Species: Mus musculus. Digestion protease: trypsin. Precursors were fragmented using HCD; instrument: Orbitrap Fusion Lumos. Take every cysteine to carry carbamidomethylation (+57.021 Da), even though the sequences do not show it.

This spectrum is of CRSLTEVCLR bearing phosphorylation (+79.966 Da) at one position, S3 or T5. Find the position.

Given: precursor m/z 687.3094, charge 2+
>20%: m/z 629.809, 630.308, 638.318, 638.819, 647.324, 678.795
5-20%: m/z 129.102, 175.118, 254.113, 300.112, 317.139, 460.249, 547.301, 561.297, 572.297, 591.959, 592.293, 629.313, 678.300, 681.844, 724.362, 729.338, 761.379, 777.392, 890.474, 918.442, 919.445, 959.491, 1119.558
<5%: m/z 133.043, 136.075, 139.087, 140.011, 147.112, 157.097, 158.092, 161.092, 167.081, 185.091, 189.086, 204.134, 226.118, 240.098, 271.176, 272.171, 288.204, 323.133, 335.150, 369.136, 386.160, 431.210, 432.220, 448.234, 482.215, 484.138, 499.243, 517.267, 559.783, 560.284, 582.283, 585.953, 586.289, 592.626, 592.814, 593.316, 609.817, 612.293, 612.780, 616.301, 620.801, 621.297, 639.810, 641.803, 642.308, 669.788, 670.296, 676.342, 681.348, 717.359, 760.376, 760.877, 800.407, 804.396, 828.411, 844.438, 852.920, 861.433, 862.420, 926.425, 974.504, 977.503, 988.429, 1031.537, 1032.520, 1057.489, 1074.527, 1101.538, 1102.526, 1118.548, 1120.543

The ion evidence from b(3) at 484.138, y(6) at 777.392 and y(7) at 890.474 matches a modified S3 and not a modification on T5. Modified at S3: CRS[Phospho]LTEVCLR.

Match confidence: 99%
Fragment assignments: [(638.819, "p-H3PO4^2 M+1"), (638.318, "p-H3PO4^2"), (678.795, "p-NH3^2"), (959.491, "y(8)-H3PO4"), (175.118, "y(1)"), (777.392, "y(6)"), (890.474, "y(7)"), (300.112, "b(2)-NH3"), (547.301, "y(4)"), (678.300, "p-H2O^2"), (317.139, "b(2)"), (729.338, "b(6)-H3PO4"), (431.210, "y(3)-NH3"), (133.043, "a(1)"), (676.342, "y(5)"), (448.234, "y(3)"), (386.160, "b(3)-H3PO4"), (499.243, "b(4)-H3PO4"), (1057.489, "y(8)"), (828.411, "b(7)-H3PO4"), (271.176, "y(2)-NH3"), (288.204, "y(2)"), (158.092, "y(1)-NH3"), (988.429, "b(8)-H3PO4"), (760.376, "y(6)-NH3"), (484.138, "b(3)")]